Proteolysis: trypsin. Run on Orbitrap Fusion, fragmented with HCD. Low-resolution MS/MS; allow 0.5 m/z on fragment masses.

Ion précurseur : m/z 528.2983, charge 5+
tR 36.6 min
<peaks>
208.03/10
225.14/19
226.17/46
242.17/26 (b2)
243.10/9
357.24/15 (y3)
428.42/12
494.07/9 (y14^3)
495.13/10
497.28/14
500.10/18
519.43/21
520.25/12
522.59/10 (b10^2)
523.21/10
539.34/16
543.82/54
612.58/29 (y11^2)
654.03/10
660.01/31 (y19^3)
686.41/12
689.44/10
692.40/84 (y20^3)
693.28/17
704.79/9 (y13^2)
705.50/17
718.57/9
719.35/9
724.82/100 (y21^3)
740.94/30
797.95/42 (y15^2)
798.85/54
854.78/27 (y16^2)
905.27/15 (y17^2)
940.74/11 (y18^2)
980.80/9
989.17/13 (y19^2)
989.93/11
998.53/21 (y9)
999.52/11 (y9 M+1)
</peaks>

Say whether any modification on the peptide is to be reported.
No modification to report.

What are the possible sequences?
LQPKPPPATIDANAPKPTGEKEPLK
Probability correct: 99%

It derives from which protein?
Uncharacterized protein (AXX17_At3g46660, A0A384KXG3), residues 33 to 57 (not unique: other genes encoding it, 2).

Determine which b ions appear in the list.
b2 and b10.